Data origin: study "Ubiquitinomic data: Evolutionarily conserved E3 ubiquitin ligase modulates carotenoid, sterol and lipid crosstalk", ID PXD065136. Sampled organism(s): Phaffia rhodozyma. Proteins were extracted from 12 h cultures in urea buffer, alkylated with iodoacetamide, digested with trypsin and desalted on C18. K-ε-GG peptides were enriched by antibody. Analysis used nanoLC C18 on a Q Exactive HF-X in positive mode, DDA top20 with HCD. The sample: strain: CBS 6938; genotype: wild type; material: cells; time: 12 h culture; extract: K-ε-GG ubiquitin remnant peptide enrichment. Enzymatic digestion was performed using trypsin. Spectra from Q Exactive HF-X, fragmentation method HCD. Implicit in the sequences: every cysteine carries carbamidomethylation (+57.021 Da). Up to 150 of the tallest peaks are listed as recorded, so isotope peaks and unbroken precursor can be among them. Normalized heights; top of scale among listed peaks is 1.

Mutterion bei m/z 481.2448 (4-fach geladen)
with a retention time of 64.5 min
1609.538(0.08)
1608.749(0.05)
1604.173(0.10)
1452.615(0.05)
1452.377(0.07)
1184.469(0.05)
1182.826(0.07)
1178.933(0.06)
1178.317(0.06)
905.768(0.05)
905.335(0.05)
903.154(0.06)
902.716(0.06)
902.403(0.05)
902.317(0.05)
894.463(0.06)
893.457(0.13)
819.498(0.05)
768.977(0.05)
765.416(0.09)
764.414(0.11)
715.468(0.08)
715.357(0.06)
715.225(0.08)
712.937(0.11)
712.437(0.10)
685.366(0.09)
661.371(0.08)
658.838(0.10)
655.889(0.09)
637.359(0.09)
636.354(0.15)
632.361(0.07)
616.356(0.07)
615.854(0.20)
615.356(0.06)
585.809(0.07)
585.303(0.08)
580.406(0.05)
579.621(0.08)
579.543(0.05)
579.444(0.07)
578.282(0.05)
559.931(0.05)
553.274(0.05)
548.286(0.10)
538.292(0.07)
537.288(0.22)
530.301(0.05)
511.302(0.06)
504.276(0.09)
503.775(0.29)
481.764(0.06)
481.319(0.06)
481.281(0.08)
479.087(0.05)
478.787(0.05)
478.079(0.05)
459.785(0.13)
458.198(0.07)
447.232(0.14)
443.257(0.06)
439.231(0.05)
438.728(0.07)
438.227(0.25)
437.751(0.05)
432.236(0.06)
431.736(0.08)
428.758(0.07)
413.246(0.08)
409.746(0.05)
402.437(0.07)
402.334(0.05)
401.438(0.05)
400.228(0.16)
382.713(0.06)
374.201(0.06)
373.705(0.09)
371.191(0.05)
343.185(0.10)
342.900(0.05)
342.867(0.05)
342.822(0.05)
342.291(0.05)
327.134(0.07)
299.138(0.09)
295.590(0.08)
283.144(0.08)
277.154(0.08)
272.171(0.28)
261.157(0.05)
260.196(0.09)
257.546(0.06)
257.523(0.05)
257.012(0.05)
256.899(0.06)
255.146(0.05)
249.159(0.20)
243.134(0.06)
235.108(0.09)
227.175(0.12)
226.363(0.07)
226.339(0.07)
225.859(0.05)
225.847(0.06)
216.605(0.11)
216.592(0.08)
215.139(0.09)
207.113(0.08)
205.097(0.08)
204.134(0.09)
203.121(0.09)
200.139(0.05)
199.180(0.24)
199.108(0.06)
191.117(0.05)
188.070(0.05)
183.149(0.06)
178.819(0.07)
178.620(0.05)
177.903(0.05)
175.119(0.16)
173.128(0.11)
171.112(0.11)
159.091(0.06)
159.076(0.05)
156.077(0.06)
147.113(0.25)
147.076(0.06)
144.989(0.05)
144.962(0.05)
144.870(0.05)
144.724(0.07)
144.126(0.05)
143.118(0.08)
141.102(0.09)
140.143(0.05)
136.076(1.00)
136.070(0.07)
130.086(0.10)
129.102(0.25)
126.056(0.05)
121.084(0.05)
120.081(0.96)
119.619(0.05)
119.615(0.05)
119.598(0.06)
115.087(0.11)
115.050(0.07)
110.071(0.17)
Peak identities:
mz,ion
175.119,y1
272.171,y2
400.228,y3
537.288,y4
636.354,y5
764.414,y6
382.713,y6²⁺
893.457,y7
447.232,y7²⁺
503.775,y8²⁺
585.303,y9²⁺
658.838,y10²⁺
235.108,b2
255.146,y2-NH3
374.201,y6-NH3²⁺
438.227,y7-H2O²⁺
207.113,a2
215.139,int LE-CO
243.134,int LE
249.159,int YL-CO
277.154,int YL
371.191,int LEQ
110.071,imm(H)
120.081,imm(F)
136.076,imm(Y)
121.084,imm(F) M+1
438.728,y7-H2O²⁺ M+1
439.231,y7-H2O²⁺ M+2
504.276,y8²⁺ M+1
538.292,y4 M+1
585.809,y9²⁺ M+1
637.359,y5 M+1
765.416,y6 M+1
894.463,y7 M+1
Candidate peptides:
1. FSK[GG]EFYLEQVHQPR | very high, 99%
Chemical formula: C88H128N24O25; Calculated monoisotopic mass: 1920.9482 Da; Precursor mass error: +1.0 ppm; Share of listed intensity explained: 40%; From protein: Fatty acid-2 hydroxylase (A0A0F7SLC0); Location: 136-149; Observed mass: 1920.950 Da; Peptide ends: one end was not made by the enzyme; Stretches of unproven order: F1-S2, K3-E4